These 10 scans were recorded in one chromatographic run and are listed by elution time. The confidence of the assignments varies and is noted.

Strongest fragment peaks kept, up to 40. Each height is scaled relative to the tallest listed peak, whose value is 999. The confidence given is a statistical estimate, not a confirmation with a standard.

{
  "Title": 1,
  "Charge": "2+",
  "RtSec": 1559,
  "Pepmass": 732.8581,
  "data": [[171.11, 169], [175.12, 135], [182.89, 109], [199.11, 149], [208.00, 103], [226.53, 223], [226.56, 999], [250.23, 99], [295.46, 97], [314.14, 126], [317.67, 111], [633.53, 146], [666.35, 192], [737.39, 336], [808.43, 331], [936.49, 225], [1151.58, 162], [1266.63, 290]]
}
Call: PTDTNQAAGASYIR (confident)
Termini: one end was not made by the enzyme
Annotation: 737.39 [y7]; 808.43 [y8]; 1266.63 [y12]; 936.49 [y9]; 666.35 [y6]; 171.11 [a2]; 1151.58 [y11]; 199.11 [b2]; 175.12 [y1]; 314.14 [b3]

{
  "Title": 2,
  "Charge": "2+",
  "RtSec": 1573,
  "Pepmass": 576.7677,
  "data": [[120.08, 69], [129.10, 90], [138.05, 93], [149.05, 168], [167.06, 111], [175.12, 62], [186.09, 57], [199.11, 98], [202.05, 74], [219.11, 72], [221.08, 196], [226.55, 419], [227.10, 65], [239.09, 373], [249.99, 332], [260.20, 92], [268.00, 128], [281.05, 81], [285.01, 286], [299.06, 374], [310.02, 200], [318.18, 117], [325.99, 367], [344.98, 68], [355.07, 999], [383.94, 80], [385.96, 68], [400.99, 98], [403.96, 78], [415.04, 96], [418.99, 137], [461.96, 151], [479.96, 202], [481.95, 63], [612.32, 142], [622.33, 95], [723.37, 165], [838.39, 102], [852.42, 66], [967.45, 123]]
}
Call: ANDETSFNVR (probable)
Termini: one end was not made by the enzyme
Annotation: 723.37 [y6]; 967.45 [y8]; 622.33 [y5]; 120.08 [imm. F]; 852.42 [y7]; 175.12 [y1]; 186.09 [b2]

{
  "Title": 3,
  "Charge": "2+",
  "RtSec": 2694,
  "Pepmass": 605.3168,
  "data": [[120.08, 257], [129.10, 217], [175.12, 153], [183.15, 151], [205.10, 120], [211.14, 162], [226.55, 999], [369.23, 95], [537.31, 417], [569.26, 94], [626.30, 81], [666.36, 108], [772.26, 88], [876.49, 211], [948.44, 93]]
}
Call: FGEPLEPAPPR (confident)
Termini: one end was not made by the enzyme
Annotation: 537.31 [y5]; 120.08 [imm. F]; 876.49 [y8]; 211.14 [int. PL]; 175.12 [y1]; 183.15 [int. PL-CO]; 205.10 [b2]; 666.36 [y6]; 369.23 [y3]

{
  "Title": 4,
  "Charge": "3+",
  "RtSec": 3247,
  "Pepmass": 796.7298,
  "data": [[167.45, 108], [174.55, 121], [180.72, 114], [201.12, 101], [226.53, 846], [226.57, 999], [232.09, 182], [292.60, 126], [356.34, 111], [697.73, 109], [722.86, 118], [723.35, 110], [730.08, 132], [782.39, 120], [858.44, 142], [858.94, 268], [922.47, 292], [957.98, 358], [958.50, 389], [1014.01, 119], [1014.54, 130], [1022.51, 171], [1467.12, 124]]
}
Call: SSGLEAQSAITNLNEQELDGRR (probable)
Termini: one end was not made by the enzyme
Annotation: 957.98 [y17 2+]; 922.47 [y16 2+]; 858.94 [y15 2+ M+1]; 232.09 [b3]; 1022.51 [y18 2+]; 858.44 [y15 2+]; 722.86 [y12 2+]

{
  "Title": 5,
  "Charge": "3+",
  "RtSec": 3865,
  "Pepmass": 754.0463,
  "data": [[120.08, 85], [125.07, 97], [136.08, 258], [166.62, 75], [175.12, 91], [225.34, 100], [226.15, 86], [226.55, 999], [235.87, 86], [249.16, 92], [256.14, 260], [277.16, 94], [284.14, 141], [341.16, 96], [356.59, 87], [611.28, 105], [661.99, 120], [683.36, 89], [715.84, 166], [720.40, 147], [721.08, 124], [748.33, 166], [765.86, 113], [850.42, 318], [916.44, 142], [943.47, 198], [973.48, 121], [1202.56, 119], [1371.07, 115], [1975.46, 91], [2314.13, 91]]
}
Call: IYPWGIVEVDNPKHSDFSR with an M+1 precursor (confident)
Annotation: 850.42 [y15 2+]; 136.08 [imm. Y]; 943.47 [y16 2+]; 715.84 [y12 2+]; 748.33 [y6]; 973.48 [y8]; 1202.56 [y10]; 611.28 [y5]; 341.16 [int. PWG]; 277.16 [b2]; 249.16 [a2]; 175.12 [y1]; 120.08 [imm. F]

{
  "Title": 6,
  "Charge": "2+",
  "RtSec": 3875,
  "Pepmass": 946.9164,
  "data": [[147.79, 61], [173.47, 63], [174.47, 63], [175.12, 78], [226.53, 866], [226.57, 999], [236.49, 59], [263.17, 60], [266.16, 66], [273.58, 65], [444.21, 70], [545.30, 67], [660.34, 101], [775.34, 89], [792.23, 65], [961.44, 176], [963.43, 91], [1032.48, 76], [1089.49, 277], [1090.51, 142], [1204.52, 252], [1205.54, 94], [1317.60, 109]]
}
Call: no peptide assigned

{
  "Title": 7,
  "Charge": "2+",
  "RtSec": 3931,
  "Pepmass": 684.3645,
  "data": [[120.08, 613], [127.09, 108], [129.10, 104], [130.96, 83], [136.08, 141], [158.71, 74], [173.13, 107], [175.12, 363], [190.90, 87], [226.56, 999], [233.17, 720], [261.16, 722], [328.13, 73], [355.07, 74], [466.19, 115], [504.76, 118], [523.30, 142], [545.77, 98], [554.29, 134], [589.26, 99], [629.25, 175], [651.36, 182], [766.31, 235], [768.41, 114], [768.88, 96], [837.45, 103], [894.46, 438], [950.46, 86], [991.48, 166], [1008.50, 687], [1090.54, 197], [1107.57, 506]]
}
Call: LFVNGWQYGKR (confident)
Termini: one end was not made by the enzyme
Annotation: 261.16 [b2]; 233.17 [a2]; 1008.50 [b8]; 120.08 [imm. F]; 1107.57 [y9]; 894.46 [y7]; 175.12 [y1]; 1090.54 [y9-NH3]; 651.36 [y5]; 991.48 [b8-NH3]; 523.30 [y4]; 136.08 [imm. Y]; 554.29 [y9 2+]; 504.76 [y8 2+]; 837.45 [y6]; 545.77 [y9-NH3 2+]

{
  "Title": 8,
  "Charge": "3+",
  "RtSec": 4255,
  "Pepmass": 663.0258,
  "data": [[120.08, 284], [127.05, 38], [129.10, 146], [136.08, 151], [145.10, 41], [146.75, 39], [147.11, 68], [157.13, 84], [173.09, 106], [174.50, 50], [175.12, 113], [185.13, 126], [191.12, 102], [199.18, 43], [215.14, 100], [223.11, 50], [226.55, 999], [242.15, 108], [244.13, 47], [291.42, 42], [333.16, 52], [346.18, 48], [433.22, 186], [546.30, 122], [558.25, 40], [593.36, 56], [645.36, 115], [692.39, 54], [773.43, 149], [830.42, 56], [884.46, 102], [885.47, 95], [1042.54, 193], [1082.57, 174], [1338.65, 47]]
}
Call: SPLALTSSGAASGIQVLSNGR with an M+1 precursor (probable)
Annotation: 433.22 [y4]; 773.43 [y7]; 546.30 [y5]; 645.36 [y6]; 175.12 [y1]; 885.47 [b10]; 346.18 [y3]

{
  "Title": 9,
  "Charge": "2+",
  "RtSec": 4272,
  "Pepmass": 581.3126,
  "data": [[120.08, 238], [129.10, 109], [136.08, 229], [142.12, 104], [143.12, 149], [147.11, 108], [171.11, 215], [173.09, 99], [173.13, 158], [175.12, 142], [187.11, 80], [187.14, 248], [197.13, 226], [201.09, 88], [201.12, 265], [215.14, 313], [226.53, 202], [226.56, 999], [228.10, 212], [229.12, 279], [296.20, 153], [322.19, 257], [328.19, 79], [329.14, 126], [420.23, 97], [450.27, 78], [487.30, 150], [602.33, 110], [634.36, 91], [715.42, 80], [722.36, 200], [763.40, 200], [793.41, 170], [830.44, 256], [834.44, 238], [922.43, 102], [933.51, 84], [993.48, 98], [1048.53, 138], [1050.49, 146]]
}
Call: IDVAETLAAMK (confident)
Annotation: 229.12 [b2]; 201.12 [a2]; 834.44 [y8]; 763.40 [y7]; 1048.53 [y10]; 129.10 [y1-H2O]; 147.11 [y1]; 420.23 [y4]; 634.36 [y6]; 933.51 [y9]; 328.19 [b3]

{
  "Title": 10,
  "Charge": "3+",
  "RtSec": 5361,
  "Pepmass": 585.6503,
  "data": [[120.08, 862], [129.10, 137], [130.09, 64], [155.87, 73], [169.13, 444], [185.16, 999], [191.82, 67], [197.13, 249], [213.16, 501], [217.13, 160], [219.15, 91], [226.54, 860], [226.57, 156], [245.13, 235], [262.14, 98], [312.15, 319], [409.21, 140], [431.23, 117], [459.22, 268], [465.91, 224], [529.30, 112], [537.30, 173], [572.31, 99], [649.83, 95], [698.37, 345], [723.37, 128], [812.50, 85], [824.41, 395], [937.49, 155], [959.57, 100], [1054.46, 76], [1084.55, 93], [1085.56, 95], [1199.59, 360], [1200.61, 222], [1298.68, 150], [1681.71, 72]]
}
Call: no reliable match

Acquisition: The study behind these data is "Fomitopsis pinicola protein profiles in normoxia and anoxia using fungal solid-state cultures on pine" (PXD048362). In terms of species, the sample is from Fomitopsis pinicola. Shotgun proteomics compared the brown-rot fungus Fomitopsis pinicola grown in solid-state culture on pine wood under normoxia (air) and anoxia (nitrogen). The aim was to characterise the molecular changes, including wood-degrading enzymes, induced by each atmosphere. The protein sample was treated with trypsin for digestion. The data come from Orbitrap Exploris 480.